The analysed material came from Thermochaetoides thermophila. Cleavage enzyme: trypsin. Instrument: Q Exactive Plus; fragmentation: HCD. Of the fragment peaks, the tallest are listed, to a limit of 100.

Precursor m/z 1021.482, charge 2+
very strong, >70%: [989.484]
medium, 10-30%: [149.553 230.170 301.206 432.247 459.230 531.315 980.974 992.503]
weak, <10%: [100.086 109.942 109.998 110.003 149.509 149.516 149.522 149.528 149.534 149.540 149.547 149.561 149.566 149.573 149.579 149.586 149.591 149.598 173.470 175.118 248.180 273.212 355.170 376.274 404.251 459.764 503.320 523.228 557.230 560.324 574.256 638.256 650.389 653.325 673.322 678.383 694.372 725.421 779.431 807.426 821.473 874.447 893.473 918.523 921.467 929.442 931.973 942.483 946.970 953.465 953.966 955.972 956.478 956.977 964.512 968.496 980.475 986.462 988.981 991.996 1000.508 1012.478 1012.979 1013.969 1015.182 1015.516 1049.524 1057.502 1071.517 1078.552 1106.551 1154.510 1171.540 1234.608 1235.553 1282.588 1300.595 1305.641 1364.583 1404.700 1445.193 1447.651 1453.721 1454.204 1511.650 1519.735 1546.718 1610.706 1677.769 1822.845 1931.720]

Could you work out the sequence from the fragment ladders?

Precursor record: m/z 1021.482 | charge 2+ | neutral mass 2040.949 Da.

y series | from C-terminus | start H2O + H+ (19.018):
y1 175.118: +156.100 = R
y ion 523.228: +348.110 = a gap (residues unknown)
y ion 638.256: +115.028 = D
y ion 1364.583: +726.327 = a gap (residues unknown)
y ion 1511.650: +147.067 = F
y ion 1610.706: +99.056 = V
Step from the last y ion to MH+: 431.25 = a gap that fits A + M, or T + T, after taking off the terminal +229.16 (order open)

b ladder (N-terminus first), start = proton (1.007):
b1 301.206: +300.199 = A with the terminal +229.16
b2 432.247: +131.041 = M
b3 531.315: +99.068 = V
b4 678.383: +147.068 = F
b5 807.426: +129.043 = E
b6 921.467: +114.041 = N
b7 992.503: +71.036 = A
b8 1049.524: +57.021 = G
b9 1106.551: +57.027 = G
b10 1234.608: +128.057 = Q
b11 1305.641: +71.033 = A
b12 1404.700: +99.059 = V
b13 1519.735: +115.035 = D

Partial sequence: [TMT6plex]-AMVFENAGGQAVD<gap 348.110>R.

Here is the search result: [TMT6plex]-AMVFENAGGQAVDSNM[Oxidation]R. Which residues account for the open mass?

- SNM[Oxidation]: calculated 348.110, observed 348.110
Whole peptide: calculated 2040.956 Da, measured 2040.949.

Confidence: near certain
Marked peaks: 175.12 is y1; 523.23 is y4; 638.26 is y5; 1364.58 is y13; 1511.65 is y14; 1610.71 is y15; 301.21 is b1; 432.25 is b2; 531.32 is b3; 678.38 is b4; 807.43 is b5; 921.47 is b6; 992.50 is b7; 1049.52 is b8; 1106.55 is b9; 1234.61 is b10; 1305.64 is b11; 1404.70 is b12; 1519.74 is b13; 459.23 is y4-CH4SO; 574.26 is y5-CH4SO; 673.32 is y6-CH4SO; 929.44 is y9-CH4SO; 986.46 is y10-CH4SO; 1057.50 is y11-CH4SO; 1171.54 is y12-CH4SO; 1447.65 is y14-CH4SO; 1546.72 is y15-CH4SO; 1677.77 is y16-CH4SO; 273.21 is a1; 404.25 is a2; 503.32 is a3; 650.39 is a4; 779.43 is a5; 893.47 is a6; 964.51 is a7; 1078.55 is a9; 989.48 is prec-CH4SO^2; 1012.48 is prec-H2O^2; 230.17 is cleaved tag; 1012.98 is prec-H2O^2 isotope